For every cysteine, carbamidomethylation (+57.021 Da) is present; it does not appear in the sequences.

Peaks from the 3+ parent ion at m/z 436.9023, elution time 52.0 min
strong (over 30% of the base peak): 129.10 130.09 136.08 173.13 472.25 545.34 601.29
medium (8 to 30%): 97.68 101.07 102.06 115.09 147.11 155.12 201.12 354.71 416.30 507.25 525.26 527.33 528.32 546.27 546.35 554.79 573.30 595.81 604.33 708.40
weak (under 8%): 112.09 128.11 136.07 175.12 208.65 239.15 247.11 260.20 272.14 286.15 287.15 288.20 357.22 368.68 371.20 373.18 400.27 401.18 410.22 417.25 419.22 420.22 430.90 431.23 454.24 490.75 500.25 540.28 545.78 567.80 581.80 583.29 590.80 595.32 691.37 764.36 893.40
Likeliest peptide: TVRDEYERLK
Confidence in the match: 0.50
Runners-up: TVRDEYERIK (0.50)
Labelled peaks (top candidate): 102.06: Imm-E, 112.09: Imm-R-NH3, 129.10: y1-H2O, 130.09: y1-NH3, 136.08: Imm-Y, 147.11: y1, 173.13: a2, 201.12: b2, 208.65: y3²⁺, 260.20: y2, 272.14: int. RD, 286.15: int. ER, 354.71: y5²⁺, 357.22: b3, 371.20: int. VRD, 401.18: int. RDE, 410.22: y6-H2O²⁺, 416.30: y3, 419.22: y6²⁺, 430.90: precursor-H2O³⁺, 454.24: b4-H2O, 472.25: b4, 500.25: int. VRDE, 525.26: b8²⁺, 527.33: y4-H2O, 528.32: y4-NH3, 545.34: y4, 545.78: y8-H2O²⁺, 554.79: y8²⁺, 573.30: a5, 581.80: b9²⁺, 583.29: b5-H2O, 595.32: y9-H2O²⁺, 595.81: y9-NH3²⁺, 601.29: b5, 604.33: y9²⁺, 691.37: y5-NH3, 708.40: y5, 764.36: b6, 893.40: b7

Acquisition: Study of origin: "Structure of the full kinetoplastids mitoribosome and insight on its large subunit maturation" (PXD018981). The study's record names Leishmania tarentolae and Trypanosoma cruzi cruzi. Proteins were subjected to digestion with trypsin. Instrument: Q Exactive; fragmentation: HCD.